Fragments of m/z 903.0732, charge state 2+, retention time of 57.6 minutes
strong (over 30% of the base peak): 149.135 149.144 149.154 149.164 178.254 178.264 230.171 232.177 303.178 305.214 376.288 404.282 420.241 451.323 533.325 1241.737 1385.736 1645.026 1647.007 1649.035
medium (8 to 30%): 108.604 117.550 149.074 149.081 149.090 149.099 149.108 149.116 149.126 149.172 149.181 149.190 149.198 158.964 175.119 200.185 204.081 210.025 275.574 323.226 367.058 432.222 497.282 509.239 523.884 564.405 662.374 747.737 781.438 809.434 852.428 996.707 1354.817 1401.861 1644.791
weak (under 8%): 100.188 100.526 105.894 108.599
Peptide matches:
  [TMTpro]-VEEFK[TMTpro]LK[TMTpro], probability 0.98
Modified residues: a TMTpro tag on the N-terminus, a TMTpro tag on K5 and a TMTpro tag on K7
Molecular formula: C66[13C]21H144N12[15N]6O21
Monoisotopic mass: 1804.1280 Da
Share of listed intensity explained: 26%
Cleavages seen: 6 of 6
Measured neutral mass: 1804.132 Da
Order not fixed by the main ion series: none
Peak identities:
m/z 451.323: y1
m/z 564.405: y2
m/z 996.707: y3
m/z 1401.861: y6
m/z 404.282: b1
m/z 533.325: b2
m/z 662.374: b3
m/z 809.434: b4
m/z 1241.737: b5
m/z 1354.817: b6
m/z 376.288: a1
m/z 781.438: a4
m/z 305.214: tag ion

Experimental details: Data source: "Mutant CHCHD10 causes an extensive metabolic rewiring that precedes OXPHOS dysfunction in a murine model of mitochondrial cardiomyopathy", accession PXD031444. Organism(s): Mus musculus. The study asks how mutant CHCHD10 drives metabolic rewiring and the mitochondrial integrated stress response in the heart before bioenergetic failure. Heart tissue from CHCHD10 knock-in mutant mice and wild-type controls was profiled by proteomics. Recorded for this sample: material: heart. The protein sample was treated with trypsin for digestion. The spectra come from Orbitrap Fusion Lumos, and fragmentation was by HCD.